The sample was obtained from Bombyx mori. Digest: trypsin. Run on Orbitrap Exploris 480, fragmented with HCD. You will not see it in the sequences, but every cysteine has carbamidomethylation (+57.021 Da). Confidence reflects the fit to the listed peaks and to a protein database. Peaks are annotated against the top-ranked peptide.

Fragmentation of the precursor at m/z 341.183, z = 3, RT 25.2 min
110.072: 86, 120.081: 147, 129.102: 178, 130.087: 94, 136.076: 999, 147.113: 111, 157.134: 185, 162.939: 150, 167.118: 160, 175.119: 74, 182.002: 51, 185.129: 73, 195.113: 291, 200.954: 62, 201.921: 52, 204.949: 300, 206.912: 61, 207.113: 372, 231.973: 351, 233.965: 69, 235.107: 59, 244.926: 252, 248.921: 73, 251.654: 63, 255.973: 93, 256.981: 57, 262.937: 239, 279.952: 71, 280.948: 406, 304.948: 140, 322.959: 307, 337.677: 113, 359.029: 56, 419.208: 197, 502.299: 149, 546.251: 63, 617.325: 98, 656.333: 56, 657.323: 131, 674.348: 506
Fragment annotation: y1 = 175.12, y5 = 674.35, y5^2 = 337.68, y6^2 = 419.21, b2 = 185.13, y5-H2O = 656.33, y5-NH3 = 657.32, b2-H2O = 167.12, a2 = 157.13, imm(Y) = 136.08
Top hit: IAYEIQER (confidence 0.75)